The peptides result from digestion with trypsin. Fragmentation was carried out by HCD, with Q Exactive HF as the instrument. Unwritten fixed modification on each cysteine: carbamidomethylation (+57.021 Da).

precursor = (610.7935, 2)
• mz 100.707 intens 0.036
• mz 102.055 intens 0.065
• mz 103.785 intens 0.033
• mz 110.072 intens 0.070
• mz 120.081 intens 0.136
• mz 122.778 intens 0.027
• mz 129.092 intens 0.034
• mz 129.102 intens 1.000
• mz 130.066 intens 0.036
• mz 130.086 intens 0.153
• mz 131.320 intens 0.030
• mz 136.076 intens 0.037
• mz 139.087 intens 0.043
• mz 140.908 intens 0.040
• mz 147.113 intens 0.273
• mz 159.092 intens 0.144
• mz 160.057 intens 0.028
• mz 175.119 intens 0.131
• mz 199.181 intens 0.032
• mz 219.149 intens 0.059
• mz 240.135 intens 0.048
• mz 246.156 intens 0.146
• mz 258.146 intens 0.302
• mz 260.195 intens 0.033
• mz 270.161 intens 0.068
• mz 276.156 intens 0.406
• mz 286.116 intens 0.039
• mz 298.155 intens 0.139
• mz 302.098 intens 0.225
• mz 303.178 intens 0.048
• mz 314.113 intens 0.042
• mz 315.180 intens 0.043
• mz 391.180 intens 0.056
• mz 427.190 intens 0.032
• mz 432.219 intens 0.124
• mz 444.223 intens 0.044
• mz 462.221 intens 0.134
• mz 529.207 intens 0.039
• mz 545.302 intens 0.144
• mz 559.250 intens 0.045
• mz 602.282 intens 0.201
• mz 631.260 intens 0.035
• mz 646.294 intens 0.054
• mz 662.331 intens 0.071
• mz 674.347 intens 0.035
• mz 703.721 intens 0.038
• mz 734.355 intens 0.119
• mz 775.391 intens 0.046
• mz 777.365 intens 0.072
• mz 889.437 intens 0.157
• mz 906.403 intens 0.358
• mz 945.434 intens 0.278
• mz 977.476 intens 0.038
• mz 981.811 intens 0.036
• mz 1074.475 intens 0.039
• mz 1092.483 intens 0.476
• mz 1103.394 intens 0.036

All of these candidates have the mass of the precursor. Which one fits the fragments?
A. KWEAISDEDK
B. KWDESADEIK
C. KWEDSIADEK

Option C: KWEDSIADEK.

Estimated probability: 0.99
Marked peaks: {"102.055": "immonium E", "129.102": "y1-18", "130.086": "y1-17", "147.113": "y1", "159.092": "immonium W", "258.146": "y2-18", "276.156": "y2", "298.155": "b2-17", "315.180": "b2", "391.180": "y3", "427.190": "b3-17", "444.223": "b3", "462.221": "y4", "559.250": "b4", "602.282": "precursor-17^2+", "646.294": "b5", "662.331": "y6", "777.365": "y7", "906.403": "y8", "945.434": "b8", "1074.475": "b9", "1092.483": "y9"}